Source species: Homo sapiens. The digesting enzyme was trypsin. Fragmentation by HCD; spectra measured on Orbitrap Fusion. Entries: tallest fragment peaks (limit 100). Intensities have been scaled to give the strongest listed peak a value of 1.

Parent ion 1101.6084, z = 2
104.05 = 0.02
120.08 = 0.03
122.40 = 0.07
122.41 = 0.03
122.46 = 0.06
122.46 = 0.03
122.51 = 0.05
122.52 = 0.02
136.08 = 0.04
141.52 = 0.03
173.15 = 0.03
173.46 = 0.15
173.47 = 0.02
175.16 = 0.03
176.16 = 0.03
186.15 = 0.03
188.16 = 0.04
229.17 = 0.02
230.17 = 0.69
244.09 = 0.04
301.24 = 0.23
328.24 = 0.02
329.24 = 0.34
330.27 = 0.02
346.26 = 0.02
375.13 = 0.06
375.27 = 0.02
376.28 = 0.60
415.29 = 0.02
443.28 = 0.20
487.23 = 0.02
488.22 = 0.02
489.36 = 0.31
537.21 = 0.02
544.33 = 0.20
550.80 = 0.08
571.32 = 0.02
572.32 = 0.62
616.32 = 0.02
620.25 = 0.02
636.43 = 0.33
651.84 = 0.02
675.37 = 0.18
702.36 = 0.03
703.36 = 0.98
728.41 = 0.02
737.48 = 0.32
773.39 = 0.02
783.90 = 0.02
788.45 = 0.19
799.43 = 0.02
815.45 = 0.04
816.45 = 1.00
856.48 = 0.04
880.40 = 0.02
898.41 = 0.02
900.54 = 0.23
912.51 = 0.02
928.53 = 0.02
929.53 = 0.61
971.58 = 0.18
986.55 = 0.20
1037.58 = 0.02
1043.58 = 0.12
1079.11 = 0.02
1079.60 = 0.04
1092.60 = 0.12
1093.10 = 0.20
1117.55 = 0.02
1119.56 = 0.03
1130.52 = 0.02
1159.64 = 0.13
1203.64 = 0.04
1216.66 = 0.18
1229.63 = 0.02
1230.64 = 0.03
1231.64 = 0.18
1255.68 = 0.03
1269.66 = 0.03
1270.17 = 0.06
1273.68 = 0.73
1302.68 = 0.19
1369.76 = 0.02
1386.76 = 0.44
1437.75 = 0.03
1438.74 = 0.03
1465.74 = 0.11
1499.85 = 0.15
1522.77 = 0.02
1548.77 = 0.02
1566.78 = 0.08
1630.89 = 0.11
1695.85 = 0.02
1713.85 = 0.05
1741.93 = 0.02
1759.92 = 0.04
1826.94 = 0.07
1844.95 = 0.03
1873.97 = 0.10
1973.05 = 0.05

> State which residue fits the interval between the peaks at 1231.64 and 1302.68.
Here the gap is 71.04, a match for alanine (A) with its residue mass of 71.04.

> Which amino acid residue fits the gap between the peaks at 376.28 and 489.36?
For a gap of 113.08, the match is leucine or isoleucine (L/I), with residue mass 113.08.

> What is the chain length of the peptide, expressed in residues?
16 residues.

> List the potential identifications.
(+229.16)-VNEMIIGGGMAYTFLK(+229.16)
Confidence: secure

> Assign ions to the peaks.
376.28 y1, 489.36 y2, 636.43 y3, 737.48 y4, 900.54 y5, 971.58 y6, 1159.64 y8, 1216.66 y9, 1273.68 y10, 1386.76 y11, 1499.85 y12, 1630.89 y13, 1759.92 y14, 1873.97 y15, 329.24 b1, 443.28 b2, 572.32 b3, 703.36 b4, 816.45 b5, 929.53 b6, 986.55 b7, 1043.58 b8, 1231.64 b10, 1302.68 b11, 1465.74 b12, 1566.78 b13, 1713.85 b14, 1826.94 b15, 1255.68 y10-H2O, 1741.93 y14-H2O, 912.51 b6-NH3, 1548.77 b13-H2O, 1695.85 b14-H2O, 301.24 a1, 415.29 a2, 544.33 a3, 675.37 a4, 788.45 a5, 1203.64 a10, 1437.75 a12, 1092.60 parent-H2O++, 1093.10 parent-NH3++, 244.09 NE internal, 375.13 NEM internal, 488.22 NEMI internal, 104.05 imm(M), 120.08 imm(F), 136.08 imm(Y), 230.17 cleaved tag, 1438.74 a12 13C

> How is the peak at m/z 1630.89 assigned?
That peak, m/z 1630.89, is y13: the last 13 residues (MIIGGGMAYTFLK), charge 1+.

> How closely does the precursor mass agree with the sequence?
Theory gives m/z 1101.6070; the error is then +1.3 ppm.

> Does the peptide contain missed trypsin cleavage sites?
No.